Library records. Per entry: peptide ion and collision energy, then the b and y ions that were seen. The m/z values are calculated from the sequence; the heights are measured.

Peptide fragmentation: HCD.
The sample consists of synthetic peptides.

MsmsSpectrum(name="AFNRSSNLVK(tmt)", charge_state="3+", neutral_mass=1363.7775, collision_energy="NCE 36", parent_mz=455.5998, peaks=[(219.113, 3, "b2"), (376.276, 100, "y1"), (445.728, 1, "b8++"), (475.344, 51, "y2"), (489.257, 3, "b4"), (516.822, 1, "y7++"), (573.843, 15, "y8++"), (576.289, 4, "b5"), (588.428, 6, "y3"), (647.377, 3, "y9++"), (663.321, 5, "b6"), (777.364, 43, "b7"), (876.535, 1, "y6"), (890.448, 8, "b8")])

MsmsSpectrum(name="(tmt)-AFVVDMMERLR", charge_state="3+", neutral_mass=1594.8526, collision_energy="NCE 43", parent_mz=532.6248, peaks=[(175.119, 48, "y1"), (222.656, 21, "y3++"), (287.177, 3, "y4++"), (288.203, 15, "y2"), (301.207, 40, "b1"), (352.697, 5, "y5++"), (418.217, 100, "y6++"), (444.304, 5, "y3"), (448.276, 82, "b2"), (475.731, 3, "y7++"), (525.265, 3, "y8++"), (547.344, 58, "b3"), (573.347, 3, "y4"), (574.799, 3, "y9++"), (646.413, 8, "b4"), (648.334, 5, "y10++"), (654.836, 4, "b9++"), (704.387, 3, "y5"), (711.378, 1, "b10++"), (761.440, 33, "b5"), (835.428, 4, "y6"), (892.480, 3, "b6"), (950.455, 2, "y7"), (1049.523, 2, "y8"), (1148.591, 1, "y9")])

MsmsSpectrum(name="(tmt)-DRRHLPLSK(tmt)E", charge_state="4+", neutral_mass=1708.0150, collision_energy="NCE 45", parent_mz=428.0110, peaks=[(148.060, 22, "y1"), (251.153, 13, "b2++"), (265.491, 19, "b4+++"), (303.186, 8, "b5+++"), (329.203, 22, "b3++"), (335.537, 41, "b6+++"), (345.197, 100, "b1"), (373.231, 9, "b7+++"), (397.733, 25, "b4++"), (454.275, 12, "b5++"), (501.298, 10, "b2"), (502.801, 6, "b6++"), (505.318, 35, "y2"), (592.350, 65, "y3"), (602.859, 7, "b8++"), (705.434, 14, "y4"), (802.487, 5, "y5")])

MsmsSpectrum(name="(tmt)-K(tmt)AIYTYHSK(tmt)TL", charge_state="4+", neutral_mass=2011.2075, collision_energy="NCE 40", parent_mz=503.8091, peaks=[(132.102, 1, "y1"), (233.150, 1, "y2"), (294.218, 4, "b1++"), (329.736, 12, "b2++"), (386.278, 39, "b3++"), (407.753, 8, "y5++"), (445.932, 6, "b7+++"), (467.810, 56, "b4++"), (474.943, 7, "b8+++"), (518.334, 100, "b5++"), (587.428, 2, "b1"), (590.407, 16, "y3"), (599.865, 44, "b6++"), (658.465, 1, "b2"), (668.395, 2, "b7++"), (677.440, 48, "y4"), (711.911, 2, "b8++"), (771.549, 3, "b3"), (814.498, 8, "y5"), (934.613, 2, "b4"), (977.562, 1, "y6"), (1035.660, 4, "b5")])

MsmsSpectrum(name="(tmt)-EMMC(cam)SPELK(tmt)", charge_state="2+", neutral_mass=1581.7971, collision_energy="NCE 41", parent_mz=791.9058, peaks=[(359.213, 100, "b1"), (376.276, 58, "y1"), (489.360, 31, "y2"), (490.253, 67, "b2"), (618.402, 5, "y3"), (621.294, 32, "b3"), (715.455, 31, "y4"), (781.324, 23, "b4"), (802.487, 9, "y5"), (868.356, 14, "b5"), (962.518, 4, "y6"), (1093.558, 2, "y7"), (1094.452, 7, "b7"), (1207.536, 1, "b8"), (1224.599, 2, "y8")])

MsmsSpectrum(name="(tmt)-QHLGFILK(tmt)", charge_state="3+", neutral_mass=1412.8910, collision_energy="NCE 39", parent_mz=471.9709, peaks=[(120.081, 25, "Imm-F"), (248.147, 32, "b2++"), (304.690, 20, "b3++"), (333.200, 88, "b4++"), (358.229, 40, "b1"), (376.276, 65, "y1"), (406.734, 15, "b5++"), (463.276, 1, "b6++"), (489.360, 97, "y2"), (495.288, 100, "b2"), (602.444, 26, "y3"), (608.372, 7, "b3"), (665.393, 18, "b4"), (749.512, 7, "y4"), (806.534, 15, "y5"), (812.462, 8, "b5")])

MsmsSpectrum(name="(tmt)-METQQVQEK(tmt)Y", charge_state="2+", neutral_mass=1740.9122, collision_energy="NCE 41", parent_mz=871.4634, peaks=[(361.211, 61, "b1"), (490.253, 79, "b2"), (539.339, 46, "y2"), (591.301, 42, "b3"), (668.382, 27, "y3"), (691.362, 34, "y9++"), (719.360, 71, "b4"), (796.440, 39, "y4"), (847.418, 100, "b5"), (895.509, 19, "y5"), (946.487, 32, "b6"), (1023.567, 11, "y6"), (1074.545, 19, "b7"), (1203.588, 15, "b8"), (1252.673, 8, "y8")])

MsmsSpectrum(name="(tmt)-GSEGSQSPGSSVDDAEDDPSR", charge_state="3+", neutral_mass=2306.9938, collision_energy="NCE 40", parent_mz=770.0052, peaks=[(175.119, 21, "y1"), (262.151, 3, "y2"), (287.192, 4, "b1"), (359.204, 100, "y3"), (374.224, 7, "b2"), (474.231, 10, "y4"), (503.266, 12, "b3"), (560.288, 19, "b4"), (589.258, 5, "y5"), (647.320, 19, "b5"), (718.300, 3, "y6"), (775.378, 23, "b6"), (789.337, 14, "y7"), (862.410, 20, "b7"), (904.364, 10, "y8"), (1016.485, 2, "b9"), (1019.391, 14, "y9"), (1118.460, 3, "y10"), (1205.492, 3, "y11"), (1349.545, 4, "y13")])